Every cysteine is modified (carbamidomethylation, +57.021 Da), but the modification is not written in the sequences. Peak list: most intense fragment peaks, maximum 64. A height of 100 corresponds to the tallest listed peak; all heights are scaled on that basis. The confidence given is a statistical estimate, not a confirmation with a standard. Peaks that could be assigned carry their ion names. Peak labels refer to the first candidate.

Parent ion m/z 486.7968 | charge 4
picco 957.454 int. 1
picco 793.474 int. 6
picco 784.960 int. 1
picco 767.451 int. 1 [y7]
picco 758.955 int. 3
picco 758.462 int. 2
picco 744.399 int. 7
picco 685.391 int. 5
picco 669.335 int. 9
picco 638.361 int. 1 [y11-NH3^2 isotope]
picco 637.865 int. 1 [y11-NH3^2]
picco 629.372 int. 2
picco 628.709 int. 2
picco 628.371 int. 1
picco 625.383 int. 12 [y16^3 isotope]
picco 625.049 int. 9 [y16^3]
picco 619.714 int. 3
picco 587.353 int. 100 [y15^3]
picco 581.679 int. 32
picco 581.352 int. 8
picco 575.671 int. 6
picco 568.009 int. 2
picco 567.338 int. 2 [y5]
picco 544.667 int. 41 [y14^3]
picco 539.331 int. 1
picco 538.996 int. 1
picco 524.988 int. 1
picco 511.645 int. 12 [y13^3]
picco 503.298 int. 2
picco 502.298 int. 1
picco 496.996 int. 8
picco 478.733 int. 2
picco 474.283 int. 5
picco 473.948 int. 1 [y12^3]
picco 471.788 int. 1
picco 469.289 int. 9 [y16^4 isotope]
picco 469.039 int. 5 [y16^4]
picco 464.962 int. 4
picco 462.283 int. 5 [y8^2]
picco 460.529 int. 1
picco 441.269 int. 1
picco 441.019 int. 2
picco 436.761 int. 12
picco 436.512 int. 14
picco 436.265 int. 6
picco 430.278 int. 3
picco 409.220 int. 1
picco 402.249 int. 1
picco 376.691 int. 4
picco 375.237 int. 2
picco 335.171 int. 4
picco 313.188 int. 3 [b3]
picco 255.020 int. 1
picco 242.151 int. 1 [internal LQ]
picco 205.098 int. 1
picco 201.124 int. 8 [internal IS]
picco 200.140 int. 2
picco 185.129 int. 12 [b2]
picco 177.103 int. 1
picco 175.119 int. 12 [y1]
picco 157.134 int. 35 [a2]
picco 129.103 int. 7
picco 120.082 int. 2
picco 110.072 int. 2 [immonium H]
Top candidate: ALQVLKPRDRISAIAHR, probability 99%
Modified residues: none; Calculated monoisotopic mass: 1943.1541 Da; Protein match: Glycerophosphodiester phosphodiesterase 1 (GDE1, Q9NZC3); Protein positions: 55-71; Protein's organism: Homo sapiens; Order not fixed by the main ion series: K6-D9, I11-S12, A13-H16

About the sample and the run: The material is from Homo sapiens. Digested with trypsin. Fragmentation by HCD.